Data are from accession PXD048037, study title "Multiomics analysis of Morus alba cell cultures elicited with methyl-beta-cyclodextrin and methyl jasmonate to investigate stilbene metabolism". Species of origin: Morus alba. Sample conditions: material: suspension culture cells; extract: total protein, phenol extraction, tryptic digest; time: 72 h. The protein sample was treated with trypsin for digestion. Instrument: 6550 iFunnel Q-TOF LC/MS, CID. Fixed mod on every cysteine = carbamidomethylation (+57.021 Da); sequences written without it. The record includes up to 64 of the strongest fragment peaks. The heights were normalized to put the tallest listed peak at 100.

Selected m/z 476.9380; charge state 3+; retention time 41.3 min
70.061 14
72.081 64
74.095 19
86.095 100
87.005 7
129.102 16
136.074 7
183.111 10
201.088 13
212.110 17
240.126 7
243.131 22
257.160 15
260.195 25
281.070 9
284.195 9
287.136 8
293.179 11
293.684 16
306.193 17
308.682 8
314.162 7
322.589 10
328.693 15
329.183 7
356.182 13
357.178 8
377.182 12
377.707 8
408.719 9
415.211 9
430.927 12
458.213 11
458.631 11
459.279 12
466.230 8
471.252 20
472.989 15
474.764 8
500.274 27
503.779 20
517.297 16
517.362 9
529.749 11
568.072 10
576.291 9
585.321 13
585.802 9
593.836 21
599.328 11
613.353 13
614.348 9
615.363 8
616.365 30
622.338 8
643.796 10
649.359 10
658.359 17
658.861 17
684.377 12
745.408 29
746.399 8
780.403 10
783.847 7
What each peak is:
260.195	y2
517.297	y4
616.365	y5
308.682	y5(2+)
745.408	y6
408.719	y7(2+)
593.836	y10(2+)
658.359	y11(2+)
243.131	b2
500.274	b4
613.353	b5
129.102	y1-H2O
599.328	y5-NH3
585.321	y10-NH3(2+)
649.359	y11-H2O(2+)
576.291	b10-H2O(2+)
471.252	parent-NH3(3+)
201.088	internal-AE
357.178	internal-EVQ
72.081	Imm-V
86.095	Imm-L/I
658.861	y11(2+) isotope
Putative peptide: IEKEIAEVQELK [very strong, 99%]
Formula: C63H109N15O22
Error: +3.5 ppm
Share of listed intensity explained: 52%
Bonds covered: 8 of 11
From protein: ATP synthase subunit d, mitochondrial (L484_014126, W9SNX9)
Location: 124-135
Order taken from the database: K3-E4, Q9-E10, L11-K12